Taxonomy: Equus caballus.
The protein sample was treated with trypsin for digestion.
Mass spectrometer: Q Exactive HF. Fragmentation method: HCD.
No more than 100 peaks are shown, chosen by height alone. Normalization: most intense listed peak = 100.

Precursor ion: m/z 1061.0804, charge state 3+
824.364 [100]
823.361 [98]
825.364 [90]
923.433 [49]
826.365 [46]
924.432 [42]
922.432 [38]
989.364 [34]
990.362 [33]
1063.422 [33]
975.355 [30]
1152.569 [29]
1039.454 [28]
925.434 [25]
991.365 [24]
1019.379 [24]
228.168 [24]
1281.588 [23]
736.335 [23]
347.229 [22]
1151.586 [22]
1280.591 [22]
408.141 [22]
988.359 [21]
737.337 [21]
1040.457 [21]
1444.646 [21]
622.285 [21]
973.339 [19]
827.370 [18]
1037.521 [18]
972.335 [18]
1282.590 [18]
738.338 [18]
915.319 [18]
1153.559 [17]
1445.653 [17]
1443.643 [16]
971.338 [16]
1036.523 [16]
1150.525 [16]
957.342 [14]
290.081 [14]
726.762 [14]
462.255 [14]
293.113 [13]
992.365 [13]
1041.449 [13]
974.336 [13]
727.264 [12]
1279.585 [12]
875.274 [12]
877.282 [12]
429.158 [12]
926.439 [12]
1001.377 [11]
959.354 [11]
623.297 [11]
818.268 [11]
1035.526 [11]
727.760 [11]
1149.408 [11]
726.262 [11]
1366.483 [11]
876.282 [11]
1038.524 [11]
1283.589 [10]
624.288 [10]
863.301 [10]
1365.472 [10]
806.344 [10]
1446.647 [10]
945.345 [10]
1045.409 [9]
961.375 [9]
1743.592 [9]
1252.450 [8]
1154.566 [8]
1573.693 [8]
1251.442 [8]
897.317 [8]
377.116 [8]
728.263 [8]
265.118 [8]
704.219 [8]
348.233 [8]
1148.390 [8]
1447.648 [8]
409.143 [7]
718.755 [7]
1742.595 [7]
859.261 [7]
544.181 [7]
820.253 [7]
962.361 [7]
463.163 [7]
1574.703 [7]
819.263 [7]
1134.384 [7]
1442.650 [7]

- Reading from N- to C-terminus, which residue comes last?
  Residue: lysine (K).

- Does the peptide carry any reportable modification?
  Yes, as follows: carbamidomethylation on C1, carbamidomethylation on C5, carbamidomethylation on C10, carbamidomethylation on C14 and carbamidomethylation on C23.

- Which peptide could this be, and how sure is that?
  C[Carbamidomethyl]PGNC[Carbamidomethyl]DNGLC[Carbamidomethyl]TNSC[Carbamidomethyl]EYEDLVSNC[Carbamidomethyl]DSLK
Match probability: 99%

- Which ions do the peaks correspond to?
  824.36: y7 isotope
823.36: y7
825.36: y7 2nd isotope
826.37: y7 3rd isotope
922.43: y8
736.34: y6
347.23: y3
408.14: internal-YED
988.36: b9
737.34: y6 isotope
622.29: y5
973.34: b9-NH3 2nd isotope
972.34: b9-NH3 isotope
738.34: y6 2nd isotope
971.34: b9-NH3
1150.53: y10
462.26: y4
974.34: b9-NH3 3rd isotope
1279.59: y11
875.27: b8
877.28: b8 2nd isotope
429.16: b4
818.27: b7
1035.53: y9
876.28: b8 isotope
806.34: y7-NH3
377.12: internal-SC[Carbamidomethyl]E
704.22: b6
348.23: y3 isotope
1148.39: b10
409.14: internal-YED isotope
544.18: internal-PGNC[Carbamidomethyl]D
463.16: internal-C[Carbamidomethyl]TNS
1442.65: y12

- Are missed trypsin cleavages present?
  No missed sites.